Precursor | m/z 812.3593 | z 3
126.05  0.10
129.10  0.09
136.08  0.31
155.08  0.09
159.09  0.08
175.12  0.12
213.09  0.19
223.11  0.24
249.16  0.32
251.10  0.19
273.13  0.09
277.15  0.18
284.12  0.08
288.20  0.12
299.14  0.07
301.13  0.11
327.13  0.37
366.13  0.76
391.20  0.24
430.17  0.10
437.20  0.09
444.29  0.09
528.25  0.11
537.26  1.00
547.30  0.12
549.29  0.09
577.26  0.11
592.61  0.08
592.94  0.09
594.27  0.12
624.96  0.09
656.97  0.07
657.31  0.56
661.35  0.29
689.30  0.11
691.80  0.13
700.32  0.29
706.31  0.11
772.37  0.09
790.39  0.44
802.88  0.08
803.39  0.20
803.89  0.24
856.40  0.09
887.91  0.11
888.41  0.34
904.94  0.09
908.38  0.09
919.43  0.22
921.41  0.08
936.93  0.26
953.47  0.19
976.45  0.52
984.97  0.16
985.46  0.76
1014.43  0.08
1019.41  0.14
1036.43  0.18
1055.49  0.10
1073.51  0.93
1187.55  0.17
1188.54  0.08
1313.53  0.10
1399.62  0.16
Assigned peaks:
175.12 → y1
288.20 → y2
444.29 → y4
547.30 → y5
661.35 → y6
790.39 → y7
919.43 → y8
976.45 → y9
1073.51 → y10
537.26 → y10++
1187.55 → y11
594.27 → y11++
1399.62 → y13
700.32 → y13++
277.15 → b2
391.20 → b3
706.31 → b5
908.38 → b7
1036.43 → b8
772.37 → y7-H2O
1055.49 → y10-H2O
528.25 → y10-H2O++
691.80 → y13-NH3++
1014.43 → y18-NH3++
689.30 → b5-NH3
1019.41 → b8-NH3
249.16 → a2
155.08 → int PG
213.09 → int PD
273.13 → int NW-CO
284.12 → int PGE
301.13 → int NW
327.13 → int PDN
430.17 → int NWE
136.08 → imm(Y)
159.09 → imm(W)
Candidates, best first:
- YLNWESDQPDNPGEENCGVIR (secure, 99%)
PTMs: none; Chemical formula: C103H151N29O38S; Error: +2.7 ppm; Matched intensity: 59%; Backbone bonds with an ion: 15 of 20; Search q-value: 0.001; Protein: C-type mannose receptor 2 (Mrc2, Q64449); Protein positions: 318-338; Taxon: Mus musculus; Precursor neutral mass: 2434.056 Da; Stretches of unproven order: Y1-L2, W4-E5, S6-D7, P9-D10, G18-V19

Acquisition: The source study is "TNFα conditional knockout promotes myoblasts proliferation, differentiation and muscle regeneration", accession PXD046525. Derived from Mus musculus. The sample: material: primary myoblasts; genotype: floxed control (Tnf flox); time: 2 days differentiation; extract: cytoplasmic protein fraction. The proteins underwent trypsin digestion. Spectra were recorded on Orbitrap Exploris 480 using HCD fragmentation.